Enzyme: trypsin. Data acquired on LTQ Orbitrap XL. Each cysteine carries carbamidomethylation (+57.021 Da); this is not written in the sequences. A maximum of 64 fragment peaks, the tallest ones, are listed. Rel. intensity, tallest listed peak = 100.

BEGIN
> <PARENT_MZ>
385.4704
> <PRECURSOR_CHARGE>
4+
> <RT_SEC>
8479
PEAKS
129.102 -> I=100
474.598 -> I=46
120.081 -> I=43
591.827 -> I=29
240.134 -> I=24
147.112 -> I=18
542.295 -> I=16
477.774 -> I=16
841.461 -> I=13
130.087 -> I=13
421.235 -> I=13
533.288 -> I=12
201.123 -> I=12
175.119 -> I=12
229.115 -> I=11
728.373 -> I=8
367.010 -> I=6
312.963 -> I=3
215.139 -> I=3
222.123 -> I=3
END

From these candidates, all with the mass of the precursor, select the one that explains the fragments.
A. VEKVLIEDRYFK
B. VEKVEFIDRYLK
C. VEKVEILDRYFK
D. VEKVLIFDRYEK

Answer C: VEKVEILDRYFK.

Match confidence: 99%
Matched peaks:
120.081 → imm F
129.102 → y1-H2O+
130.087 → y1-NH3+
147.112 → y1+
201.123 → a2+
229.115 → b2+
421.235 → y6++
477.774 → y7++
533.288 → y8-H2O++
542.295 → y8++
591.827 → y9++
728.373 → y5+
841.461 → y6+